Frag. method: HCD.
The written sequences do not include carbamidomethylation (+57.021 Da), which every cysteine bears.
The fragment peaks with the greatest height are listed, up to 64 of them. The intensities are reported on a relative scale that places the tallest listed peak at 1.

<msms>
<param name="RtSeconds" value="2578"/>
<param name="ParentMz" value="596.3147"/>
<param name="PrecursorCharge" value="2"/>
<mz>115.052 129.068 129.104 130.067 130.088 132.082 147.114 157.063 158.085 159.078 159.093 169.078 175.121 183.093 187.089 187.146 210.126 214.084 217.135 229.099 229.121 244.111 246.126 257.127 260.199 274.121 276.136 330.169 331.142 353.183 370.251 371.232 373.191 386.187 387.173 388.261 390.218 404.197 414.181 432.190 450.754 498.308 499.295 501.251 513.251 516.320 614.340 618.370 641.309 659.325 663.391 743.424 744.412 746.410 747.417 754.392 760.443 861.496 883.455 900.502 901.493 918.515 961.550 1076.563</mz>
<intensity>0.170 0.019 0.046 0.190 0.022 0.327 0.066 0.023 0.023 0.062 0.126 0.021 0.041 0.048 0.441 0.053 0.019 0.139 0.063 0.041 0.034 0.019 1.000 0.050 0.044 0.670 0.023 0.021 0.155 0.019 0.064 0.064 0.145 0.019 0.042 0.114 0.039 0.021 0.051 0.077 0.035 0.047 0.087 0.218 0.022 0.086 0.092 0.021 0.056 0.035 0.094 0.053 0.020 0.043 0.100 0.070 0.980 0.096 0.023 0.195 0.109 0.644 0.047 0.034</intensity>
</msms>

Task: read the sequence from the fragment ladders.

At charge 2+, a precursor m/z of 596.3147 gives a neutral mass of 1190.615 Da.

y series, reading in from the C-terminus, initial value water plus a proton (19.018):
y1 147.114: +128.096 = K
y2 260.199: +113.085 = L/I
y3 388.261: +128.062 = Q
y4 516.320: +128.059 = Q
y5 663.391: +147.071 = F
y6 760.443: +97.052 = P
y7 861.496: +101.053 = T
y8 918.515: +57.019 = G
Interval from the last y ion to the full peptide (MH+): 273.11 = a gap that may be C(+57.02) + L/I, or S + W (this step gives no order)

b series, read from the N-terminus, beginning at a proton (1.007):
b2 274.121: +273.114 = a gap that may be C(+57.02) + L/I, or S + W (this step gives no order)
b3 331.142: +57.021 = G
b4 432.190: +101.048 = T

Sequence with mass gaps: (273.114 Da)GTPFQQLK. Mass does not tell L from I, so L stands for either.

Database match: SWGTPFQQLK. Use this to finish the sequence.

273.114 Da is SW, whose residues add up to 273.111.
Calculated mass 1190.608 Da; observed 1190.615 Da.

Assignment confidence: 99%
Ions assigned:
147.114 → y1
260.199 → y2
388.261 → y3
516.320 → y4
663.391 → y5
760.443 → y6
861.496 → y7
918.515 → y8
274.121 → b2
331.142 → b3
432.190 → b4
129.104 → y1-H2O
130.088 → y1-NH3
370.251 → y3-H2O
371.232 → y3-NH3
498.308 → y4-H2O
499.295 → y4-NH3
900.502 → y8-H2O
901.493 → y8-NH3
450.754 → y8-H2O++
414.181 → b4-H2O
246.126 → a2
404.197 → a4
159.078 → internal GT
244.111 → internal WG
257.127 → internal QQ
276.136 → internal FQ
373.191 → internal PFQ
501.251 → internal PFQQ
614.340 → internal PFQQL
159.093 → W immonium